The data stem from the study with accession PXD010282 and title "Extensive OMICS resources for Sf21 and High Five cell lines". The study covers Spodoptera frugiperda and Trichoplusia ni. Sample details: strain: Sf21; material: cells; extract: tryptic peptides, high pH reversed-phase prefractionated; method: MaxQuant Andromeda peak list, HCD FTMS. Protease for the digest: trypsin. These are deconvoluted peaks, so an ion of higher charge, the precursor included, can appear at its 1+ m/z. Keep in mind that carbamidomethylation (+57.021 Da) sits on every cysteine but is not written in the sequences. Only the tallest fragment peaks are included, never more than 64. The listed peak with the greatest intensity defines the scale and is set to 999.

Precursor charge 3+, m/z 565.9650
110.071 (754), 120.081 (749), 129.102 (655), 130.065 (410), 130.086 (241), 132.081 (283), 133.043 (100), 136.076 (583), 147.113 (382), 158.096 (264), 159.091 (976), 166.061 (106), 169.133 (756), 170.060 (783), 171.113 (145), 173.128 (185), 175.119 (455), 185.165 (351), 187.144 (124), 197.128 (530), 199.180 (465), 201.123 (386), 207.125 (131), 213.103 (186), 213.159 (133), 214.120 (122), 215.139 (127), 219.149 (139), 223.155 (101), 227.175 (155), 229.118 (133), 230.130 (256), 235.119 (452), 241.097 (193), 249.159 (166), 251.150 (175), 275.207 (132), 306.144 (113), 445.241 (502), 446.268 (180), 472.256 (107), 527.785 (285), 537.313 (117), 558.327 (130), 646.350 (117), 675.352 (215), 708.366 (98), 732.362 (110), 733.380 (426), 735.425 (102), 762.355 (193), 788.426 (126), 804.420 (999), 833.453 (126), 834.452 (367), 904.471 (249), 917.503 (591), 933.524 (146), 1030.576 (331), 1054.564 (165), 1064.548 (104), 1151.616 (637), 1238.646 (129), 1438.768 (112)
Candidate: WASLSPHLASAEGLTR
Confidence in the match: confident, 99%
Next best: none close
Calculated monoisotopic mass: 1694.8740 Da | Error: -0.5 ppm | Share of listed intensity explained: 32% | Bond coverage: 10 of 15 | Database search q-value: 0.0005 | Measured neutral mass: 1694.873 Da
Fragment assignments: y1 at 175.12; y4 at 446.27; y6 at 646.35; y7 at 733.38; y8 at 804.42; y9 at 917.50; y10 at 1054.56; y10^2 at 527.79; y11 at 1151.62; y12 at 1238.65; y14 at 1438.77; a2 at 230.13; imm. H at 110.07; imm. W at 159.09